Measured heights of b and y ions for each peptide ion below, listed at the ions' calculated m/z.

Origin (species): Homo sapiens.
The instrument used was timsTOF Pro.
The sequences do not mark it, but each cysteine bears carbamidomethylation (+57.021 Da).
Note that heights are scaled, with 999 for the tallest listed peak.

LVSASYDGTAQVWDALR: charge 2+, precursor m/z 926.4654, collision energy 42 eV
458.261 765 b5
474.267 831 y4
660.346 616 y5
759.415 999 y6
887.473 747 y7
958.510 420 y8
1059.558 392 y9
1093.516 383 b11
1116.580 775 y10
1192.584 775 b12
1231.607 775 y11
1394.670 952 y12

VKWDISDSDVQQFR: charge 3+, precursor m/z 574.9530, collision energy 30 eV
322.187 370 y2
450.246 999 y3
529.277 721 b4
578.305 925 y4
642.361 506 b5
677.373 746 y5
729.393 351 b6
748.344 389 y12++
792.400 524 y6
812.392 506 y13++
844.420 450 b7
879.432 314 y7
994.459 253 y8
1046.479 870 b9
1081.491 598 y9

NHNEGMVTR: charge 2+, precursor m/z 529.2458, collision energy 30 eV
252.109 792 b2
366.152 962 b3
495.195 402 b4
506.276 585 y4
563.297 999 y5
692.340 305 y6
806.383 609 y7

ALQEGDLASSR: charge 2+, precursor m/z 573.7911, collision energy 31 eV
349.183 591 y3
420.220 790 y4
442.230 452 b4
533.304 437 y5
648.331 432 y6
705.353 999 y7
834.395 890 y8
962.454 353 y9

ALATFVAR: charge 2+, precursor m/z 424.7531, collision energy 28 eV
246.156 311 y2
345.224 290 y3
357.213 234 b4
492.293 644 y4
593.341 331 y5
603.350 154 b6
664.378 999 y6
777.462 211 y7